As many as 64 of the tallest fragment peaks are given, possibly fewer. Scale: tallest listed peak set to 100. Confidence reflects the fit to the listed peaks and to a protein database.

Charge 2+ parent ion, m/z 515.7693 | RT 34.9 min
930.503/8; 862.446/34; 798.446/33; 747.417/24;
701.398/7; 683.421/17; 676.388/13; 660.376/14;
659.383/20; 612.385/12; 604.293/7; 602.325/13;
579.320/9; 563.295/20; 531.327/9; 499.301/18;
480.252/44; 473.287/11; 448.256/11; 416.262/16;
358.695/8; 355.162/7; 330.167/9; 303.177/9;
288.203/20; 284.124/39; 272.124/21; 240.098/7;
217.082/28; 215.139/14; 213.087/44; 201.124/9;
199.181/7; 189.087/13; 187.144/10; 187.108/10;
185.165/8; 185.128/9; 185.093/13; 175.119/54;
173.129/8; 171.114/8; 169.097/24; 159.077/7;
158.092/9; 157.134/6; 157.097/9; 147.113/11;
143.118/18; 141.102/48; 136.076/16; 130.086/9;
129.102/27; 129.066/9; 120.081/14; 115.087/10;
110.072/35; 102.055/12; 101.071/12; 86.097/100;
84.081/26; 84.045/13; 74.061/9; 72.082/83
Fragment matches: 86.097 = Imm-L/I; 175.119 = y1; 141.102 = a2; 480.252 = y8++; 284.124 = b3; 862.446 = y7; 798.446 = y7-CH4SO; 169.097 = b2; 747.417 = y6; 563.295 = y4; 499.301 = y4-CH4SO; 683.421 = y6-CH4SO; 416.262 = y3; 84.045 = Imm-Q-NH3; 612.385 = y5-CH4SO; 101.071 = Imm-Q; 448.256 = y8-CH4SO++; 158.092 = y1-NH3; 303.177 = y2; 355.162 = b4
Interpretation: APDALM(ox)LQR
Reliability: almost certain
Modifications: oxidation on M6; Molecular formula: C43H75N13O14S; Calculated monoisotopic mass: 1029.5277 Da; Protein: Phosphoenolpyruvate carboxykinase [GTP] (pckG, Q1DCV2); Precursor neutral mass: 1029.524 Da

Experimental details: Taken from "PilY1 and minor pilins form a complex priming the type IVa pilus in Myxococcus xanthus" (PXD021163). The material is from Myxococcus xanthus DK 1622. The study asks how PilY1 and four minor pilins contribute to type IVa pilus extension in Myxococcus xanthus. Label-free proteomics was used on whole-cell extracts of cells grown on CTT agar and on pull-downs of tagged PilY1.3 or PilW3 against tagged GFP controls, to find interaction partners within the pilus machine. Cleavage enzyme: trypsin. The mass spectrometer used for acquisition was Q Exactive.